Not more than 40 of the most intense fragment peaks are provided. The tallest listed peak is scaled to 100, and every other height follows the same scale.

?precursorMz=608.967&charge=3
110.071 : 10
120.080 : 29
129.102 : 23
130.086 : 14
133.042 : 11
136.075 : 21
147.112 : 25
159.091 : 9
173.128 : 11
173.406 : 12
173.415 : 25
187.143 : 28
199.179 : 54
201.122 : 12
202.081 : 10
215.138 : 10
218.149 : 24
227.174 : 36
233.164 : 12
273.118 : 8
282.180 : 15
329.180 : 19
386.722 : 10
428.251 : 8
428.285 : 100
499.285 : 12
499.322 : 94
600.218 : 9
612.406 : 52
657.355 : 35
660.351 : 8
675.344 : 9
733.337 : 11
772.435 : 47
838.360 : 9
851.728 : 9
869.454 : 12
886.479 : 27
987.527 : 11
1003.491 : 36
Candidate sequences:
1. IISNASC[+47.9847]TTNC[+57.0215]LAPLAK - good
Mods: trioxidation on C7 and carbamidomethylation on C11
Calculated mass: 1823.8757 Da
Matched intensity: 67%
Bond coverage: 11 of 16
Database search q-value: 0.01
Source protein: Glyceraldehyde-3-phosphate dehydrogenase (GAPDH, P04406)
Position in protein: 146-162
Protein's organism: Homo sapiens
Precursor neutral mass: 1823.879 Da
Order not fixed by the main ion series: S3-N4, S6-T8, P14-L15
Fragment ions: 428.29 is y4, 499.32 is y5, 199.18 is a2, 612.41 is y6, 772.44 is y7, 227.17 is b2, 886.48 is y8, 147.11 is y1, 218.15 is y2, 129.10 is y1-H2O, 282.18 is internal-LAP, 130.09 is y1-NH3, 499.29 is b5, 201.12 is y2-NH3, 869.45 is y8-NH3, 133.04 is imm C(cam), 987.53 is y9, 202.08 is internal-SN, 386.72 is y7^2, 838.36 is b8, 428.25 is b4, 273.12 is internal-SNA

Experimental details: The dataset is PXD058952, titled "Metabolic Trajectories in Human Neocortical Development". Sample origin: Homo sapiens. The digestion used trypsin. Which instrument and fragmentation? Orbitrap Fusion and HCD.